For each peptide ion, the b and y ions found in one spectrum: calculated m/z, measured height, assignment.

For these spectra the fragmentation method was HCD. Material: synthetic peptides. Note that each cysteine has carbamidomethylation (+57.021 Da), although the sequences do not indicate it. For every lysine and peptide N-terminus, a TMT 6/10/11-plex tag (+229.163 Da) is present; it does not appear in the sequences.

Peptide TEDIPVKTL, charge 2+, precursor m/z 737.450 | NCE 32
331.218 ... 13 [b1]
460.260 ... 13 [b2]
575.287 ... 100 [b3]
590.407 ... 14 [y3]
621.379 ... 38 [b7++]
671.903 ... 24 [b8++]
688.371 ... 37 [b4]
689.476 ... 2 [y4]
786.529 ... 49 [y5]
884.493 ... 5 [b6]
899.613 ... 28 [y6]
1014.640 ... 5 [y7]
1143.682 ... 4 [y8]

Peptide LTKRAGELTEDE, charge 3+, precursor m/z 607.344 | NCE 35
148.060 ... 79 [y1]
263.087 ... 100 [y2]
343.254 ... 7 [b1]
479.334 ... 14 [b4++]
664.427 ... 29 [b8++]
714.951 ... 36 [b9++]
739.388 ... 7 [y11++]
779.472 ... 64 [b10++]
836.985 ... 57 [b11++]

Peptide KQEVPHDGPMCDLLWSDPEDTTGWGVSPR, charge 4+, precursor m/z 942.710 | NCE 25
175.119 ... 2 [y1]
272.172 ... 13 [y2]
359.204 ... 31 [y3]
422.768 ... 2 [b3++]
458.272 ... 3 [y4]
472.302 ... 4 [b4++]
515.294 ... 24 [y5]
526.622 ... 1 [b10+++]
579.965 ... 3 [b11+++]
589.358 ... 4 [b6++]
618.308 ... 46 [b12+++]
646.872 ... 14 [b7++]
651.310 ... 59 [y12++]
656.002 ... 100 [b13+++]
675.383 ... 3 [b8++]
693.697 ... 89 [b14+++]
701.373 ... 8 [y6]
708.823 ... 6 [y13++]
752.339 ... 2 [y14++]
755.724 ... 27 [b15+++]
758.394 ... 20 [y7]
784.734 ... 16 [b16+++]
789.429 ... 3 [b10++]
823.077 ... 70 [b17+++]
844.529 ... 1 [b3]
845.379 ... 12 [y15++]
855.427 ... 2 [b18+++]
859.442 ... 14 [y8]
869.444 ... 2 [b11++]
898.442 ... 4 [b19+++]
901.921 ... 2 [y16++]
926.958 ... 19 [b12++]
936.784 ... 10 [b20+++]
960.490 ... 13 [y9]
970.466 ... 5 [b21+++]
983.500 ... 33 [b13++]
1004.149 ... 2 [b22+++]
1023.156 ... 4 [b23+++]
1040.042 ... 69 [b14++]
1075.517 ... 13 [y10]
1085.183 ... 2 [b24+++]
1104.190 ... 6 [b25+++]
1133.082 ... 15 [b15++]
1137.213 ... 3 [b26+++]
1166.223 ... 2 [b27+++]
1176.598 ... 6 [b16++]
1204.559 ... 6 [y11]
1234.111 ... 49 [b17++]
1292.736 ... 6 [b7]
1301.612 ... 59 [y12]
1347.159 ... 1 [b19++]
1404.672 ... 1 [b20++]
1416.639 ... 16 [y13]
1503.671 ... 24 [y14]
1534.231 ... 2 [b23++]
1689.750 ... 7 [y15]